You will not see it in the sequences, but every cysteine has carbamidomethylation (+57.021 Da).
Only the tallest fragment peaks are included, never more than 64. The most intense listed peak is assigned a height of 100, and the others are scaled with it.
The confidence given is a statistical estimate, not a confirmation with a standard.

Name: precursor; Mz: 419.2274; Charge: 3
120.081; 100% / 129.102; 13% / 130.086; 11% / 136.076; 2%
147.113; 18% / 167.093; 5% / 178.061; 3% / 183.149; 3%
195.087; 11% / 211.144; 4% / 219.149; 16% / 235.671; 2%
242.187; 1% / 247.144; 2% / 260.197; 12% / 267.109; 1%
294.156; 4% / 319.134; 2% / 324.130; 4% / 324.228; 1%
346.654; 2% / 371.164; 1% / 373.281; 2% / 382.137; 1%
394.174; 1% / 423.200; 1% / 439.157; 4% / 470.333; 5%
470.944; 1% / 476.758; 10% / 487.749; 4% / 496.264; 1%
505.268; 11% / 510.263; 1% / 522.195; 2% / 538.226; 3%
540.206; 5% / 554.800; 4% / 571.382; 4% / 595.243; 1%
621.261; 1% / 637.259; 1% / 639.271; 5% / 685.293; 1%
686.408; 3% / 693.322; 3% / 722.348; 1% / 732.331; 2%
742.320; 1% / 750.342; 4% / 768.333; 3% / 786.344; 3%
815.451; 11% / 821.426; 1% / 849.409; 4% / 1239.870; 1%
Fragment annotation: 120.081 immonium F | 129.102 y1-H2O | 130.086 y1-NH3 | 147.113 y1 | 167.093 internal GH-CO | 183.149 internal PI-CO | 195.087 internal GH | 211.144 internal PI | 219.149 a2 | 235.671 y4++ | 242.187 y2-H2O | 247.144 b2 | 260.197 y2 | 267.109 internal HE | 294.156 internal VGH | 324.130 internal GHE | 324.228 internal PIL | 373.281 y3 | 382.137 internal HED | 423.200 internal VGHE | 439.157 internal GHED | 470.333 y4 | 476.758 y8++ | 496.264 y9-H2O++ | 505.268 y9++ | 554.800 y10++ | 571.382 y5 | 685.293 b6 | 686.408 y6 | 768.333 b7-H2O | 786.344 b7 | 815.451 y7
Match: FVGHEDTPILK
Estimated confidence: very strong, 99%
Runners-up: nothing close
Modified residues: none | Chemical formula: C58H90N14O17 | Calculated monoisotopic mass: 1254.6608 Da | Matched intensity: 84% | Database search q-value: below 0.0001 | Taxon: Trichoplusia ni | Residues the ladder does not order: none

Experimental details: The sample was prepared from Trichoplusia ni. Sample conditions: strain: High Five cells; material: purified recombinant human UBR4/KCMF1/CALM1 complex with copurified insect proteins; extract: HisTrap affinity and size-exclusion purification. Proteins were cut into peptides with trypsin. Acquired on Orbitrap Exploris 480 with HCD.